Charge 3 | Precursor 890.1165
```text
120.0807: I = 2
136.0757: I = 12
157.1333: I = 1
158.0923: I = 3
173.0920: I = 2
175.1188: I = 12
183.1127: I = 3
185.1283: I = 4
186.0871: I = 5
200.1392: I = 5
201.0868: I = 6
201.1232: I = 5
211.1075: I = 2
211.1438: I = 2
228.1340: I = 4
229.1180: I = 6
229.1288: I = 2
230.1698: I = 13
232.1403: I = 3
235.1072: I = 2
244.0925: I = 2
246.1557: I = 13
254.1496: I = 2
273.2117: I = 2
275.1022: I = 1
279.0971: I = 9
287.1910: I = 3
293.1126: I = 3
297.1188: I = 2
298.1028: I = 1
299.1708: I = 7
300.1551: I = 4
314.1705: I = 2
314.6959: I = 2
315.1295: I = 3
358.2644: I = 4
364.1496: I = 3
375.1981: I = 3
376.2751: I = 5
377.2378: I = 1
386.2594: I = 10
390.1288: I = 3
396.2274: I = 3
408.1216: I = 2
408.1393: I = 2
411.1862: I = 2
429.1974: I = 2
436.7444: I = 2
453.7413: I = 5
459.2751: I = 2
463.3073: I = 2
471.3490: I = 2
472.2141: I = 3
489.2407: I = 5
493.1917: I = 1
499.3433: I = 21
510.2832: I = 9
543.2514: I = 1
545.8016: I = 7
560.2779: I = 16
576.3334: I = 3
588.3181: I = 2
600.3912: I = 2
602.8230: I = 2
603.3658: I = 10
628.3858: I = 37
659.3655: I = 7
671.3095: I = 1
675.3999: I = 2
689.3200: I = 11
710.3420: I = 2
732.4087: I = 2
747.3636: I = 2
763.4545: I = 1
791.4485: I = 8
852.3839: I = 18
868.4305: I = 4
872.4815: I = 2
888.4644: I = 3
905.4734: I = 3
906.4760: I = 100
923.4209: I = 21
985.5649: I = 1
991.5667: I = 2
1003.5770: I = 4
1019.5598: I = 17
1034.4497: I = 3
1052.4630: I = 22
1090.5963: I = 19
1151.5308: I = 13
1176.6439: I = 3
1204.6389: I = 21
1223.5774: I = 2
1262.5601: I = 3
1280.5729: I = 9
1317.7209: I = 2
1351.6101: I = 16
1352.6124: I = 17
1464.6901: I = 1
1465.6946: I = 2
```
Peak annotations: 175.1188 is y1 +R, 246.1557 is y2 +A, 375.1981 is y3 +E, 489.2407 is y4 +N, 560.2779 is y5 +A, 689.3200 is y6 +E, 852.3839 is y7 +Y, 923.4209 is y8 +A, 1052.4630 is y9 +E, 1151.5308 is y10 +V, 1280.5729 is y11 +E, 1351.6101 is y12 +A, 1464.6901 is y13 +I, 287.1910 is b1 +[TMT6plex]-G, 386.2594 is b2 +V, 499.3433 is b3 +I, 628.3858 is b4 +E, 791.4485 is b5 +Y, 906.4760 is b6 +D, 1019.5598 is b7 +L, 1090.5963 is b8 +A, 1204.6389 is b9 +N, 1317.7209 is b10 +I, 158.0923 is y1-NH3, 229.1288 is y2-NH3, 472.2141 is y4-NH3, 543.2514 is y5-NH3, 671.3095 is y6-H2O, 1034.4497 is y9-H2O, 1262.5601 is y11-H2O, 888.4644 is b6-H2O, 358.2644 is a2, 471.3490 is a3, 600.3912 is a4, 763.4545 is a5, 991.5667 is a7, 1176.6439 is a9, 157.1333 is int(LA-CO), 173.0920 is int(AE-CO), 185.1283 is int(LA), 186.0871 is int(AN), 200.1392 is int(NI-CO), 201.0868 is int(AE), 201.1232 is int(DL-CO), 228.1340 is int(NI), 229.1180 is int(DL), 235.1072 is int(AY), 244.0925 is int(NE), 275.1022 is int(EY-H2O), 279.0971 is int(YD), 293.1126 is int(EY), 297.1188 is int(EAN-H2O), 299.1708 is int(LAN), 300.1551 is int(DLA), 314.1705 is int(IAE), 315.1295 is int(EAN), 364.1496 is int(EAY), 390.1288 is int(EYD-H2O), 408.1393 is int(EYD), 429.1974 is int(AEVE), 493.1917 is int(EAYE), 136.0757 is immonium Y, 230.1698 is intact tag, 1352.6124 is y12 M+1, 1465.6946 is y13 M+1
Top candidate: [TMT6plex]-GVIEYDLANIAEVEAYEANEAR - 0.99
Elemental formula: C114[13C]4H183N28[15N]O41
Monoisotopic mass: 2667.3231 Da
Mass error: +1.7 ppm
Bond coverage: 21 of 21
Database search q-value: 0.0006
Neutral mass: 2667.328 Da
Residues whose order the peaks leave open: none

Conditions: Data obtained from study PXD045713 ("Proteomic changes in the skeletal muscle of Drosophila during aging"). The material is from Drosophila melanogaster. Sample details: run type: fraction series; strain: w1118; material: thorax (skeletal muscle), male; mixed conditions: age 1 week and 8 weeks; fraction: 7. Proteins were subjected to digestion with trypsin. MS2 spectra: HCD, acquired on Orbitrap Fusion.